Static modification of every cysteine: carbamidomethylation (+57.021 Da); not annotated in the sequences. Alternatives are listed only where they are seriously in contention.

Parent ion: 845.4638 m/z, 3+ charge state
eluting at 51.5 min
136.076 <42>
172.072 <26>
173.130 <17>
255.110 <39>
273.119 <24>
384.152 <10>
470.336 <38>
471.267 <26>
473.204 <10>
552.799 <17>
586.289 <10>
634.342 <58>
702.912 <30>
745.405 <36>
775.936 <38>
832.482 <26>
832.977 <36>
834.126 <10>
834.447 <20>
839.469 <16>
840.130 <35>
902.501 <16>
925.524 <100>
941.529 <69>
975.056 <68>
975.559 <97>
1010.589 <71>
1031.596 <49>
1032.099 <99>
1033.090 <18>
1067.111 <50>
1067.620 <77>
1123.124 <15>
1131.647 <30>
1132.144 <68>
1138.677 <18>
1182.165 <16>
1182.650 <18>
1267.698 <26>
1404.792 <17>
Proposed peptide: NGTEALVWLFHQKPESLNPLIK
Confidence: 99%
Formula: C118H184N30O32; Monoisotopic mass: 2533.3693 Da; Precursor mass error: +0.1 ppm; Share of listed intensity explained: 71%; Cleavages seen: 11 of 21; Species: Homo sapiens; Order not fixed by the main ion series: N1-G2, F10-Q12, P14-N18, P19-K22
Fragment annotation:
172.072 b2
255.110 b3-H2O
273.119 b3
384.152 b4-H2O
470.336 y4
473.204 b5
586.289 b6
775.936 y13^2
832.482 y14^2
832.977 y14^2 13C
839.469 parent-H2O^3
925.524 y15^2
975.056 y16^2
975.559 y16^2 13C
1010.589 y9
1031.596 y17^2
1032.099 y17^2 13C
1067.111 y18^2
1067.620 y18^2 13C
1123.124 y19-NH3^2
1131.647 y19^2
1132.144 y19^2 13C
1138.677 y10
1182.165 y20^2
1267.698 parent^2

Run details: The sample under study is from Homo sapiens. Precursor fragmentation: HCD.